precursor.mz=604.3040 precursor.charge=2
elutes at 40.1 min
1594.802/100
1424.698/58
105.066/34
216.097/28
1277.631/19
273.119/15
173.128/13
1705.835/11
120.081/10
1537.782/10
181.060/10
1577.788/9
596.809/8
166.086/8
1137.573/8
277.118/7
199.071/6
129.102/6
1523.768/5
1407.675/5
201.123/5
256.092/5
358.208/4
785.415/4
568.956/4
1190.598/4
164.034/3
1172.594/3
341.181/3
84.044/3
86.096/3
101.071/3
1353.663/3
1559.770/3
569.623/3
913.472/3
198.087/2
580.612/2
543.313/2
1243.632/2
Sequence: TVKDVNQQEF
Conf.: probable
Cleavages seen: 5 of 9
From protein: Small ribosomal subunit protein eS19 (RPS19, P39019)
Neutral mass: 1206.593 Da
Order not fixed by the main ion series: T1-V2, K3-V5, N6-Q7
Fragment assignments: 166.086 y1, 201.123 b2, 543.313 b5, 785.415 b7, 913.472 b8, 277.118 y2-H2O, 173.128 a2, 84.044 immonium E-H2O, 101.071 immonium Q, 120.081 immonium F

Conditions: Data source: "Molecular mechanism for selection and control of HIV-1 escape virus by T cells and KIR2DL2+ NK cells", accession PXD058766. Species listed for the study: Homo sapiens and Human immunodeficiency virus 1. Sample details: strain: CD4.221-C*12:02; material: B lymphoblastoid cells; treatment: HIV-1 NL4-3 infection; genotype: virus wild type; time: 3 days post infection; extract: HLA class I peptides (W6/32 immunoprecipitation); fraction: odd fraction pool. Enzyme: none (no digestion step). Analysis was carried out on Q Exactive HF.